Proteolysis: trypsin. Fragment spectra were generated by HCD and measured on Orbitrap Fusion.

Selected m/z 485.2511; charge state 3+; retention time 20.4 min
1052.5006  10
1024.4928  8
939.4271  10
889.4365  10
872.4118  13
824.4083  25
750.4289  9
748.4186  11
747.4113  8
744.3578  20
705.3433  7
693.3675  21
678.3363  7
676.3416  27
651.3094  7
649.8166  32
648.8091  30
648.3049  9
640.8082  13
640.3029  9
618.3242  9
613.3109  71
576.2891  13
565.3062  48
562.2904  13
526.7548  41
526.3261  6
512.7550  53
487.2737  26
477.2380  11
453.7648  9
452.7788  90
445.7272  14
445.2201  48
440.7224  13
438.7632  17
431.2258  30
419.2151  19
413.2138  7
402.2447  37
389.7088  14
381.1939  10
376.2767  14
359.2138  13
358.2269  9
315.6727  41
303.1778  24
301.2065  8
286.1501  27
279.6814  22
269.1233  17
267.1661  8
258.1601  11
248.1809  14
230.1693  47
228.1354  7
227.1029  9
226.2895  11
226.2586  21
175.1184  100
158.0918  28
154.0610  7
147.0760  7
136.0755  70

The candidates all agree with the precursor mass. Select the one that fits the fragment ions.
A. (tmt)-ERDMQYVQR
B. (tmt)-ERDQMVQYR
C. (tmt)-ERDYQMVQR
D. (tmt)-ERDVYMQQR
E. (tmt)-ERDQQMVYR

The peptide is (tmt)-ERDMQYVQR (A). Series b and y, matched ions: 16 for A, 9 for B, 11 for C, 8 for D and 6 for E.

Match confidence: confident
Peak annotations: y1+ (175.1184) | y2+ (303.1778) | y3+ (402.2447) | y4+ (565.3062) | y5+ (693.3675) | y6+ (824.4083) | y7+ (939.4271) | b1+ (359.2138) | b2++ (258.1601) | b3++ (315.6727) | b4++ (381.1939) | b5+ (889.4365) | b5++ (445.2201) | b6+ (1052.5006) | b6++ (526.7548) | b7++ (576.2891) | y1-NH3+ (158.0918) | y2-NH3+ (286.1501) | y5-NH3+ (676.3416) | b3-NH3+ (613.3109) | b4-NH3+ (744.3578) | b5-NH3+ (872.4118) | internal VQ (228.1354) | Imm-Y (136.0755) | intact tag (230.1693)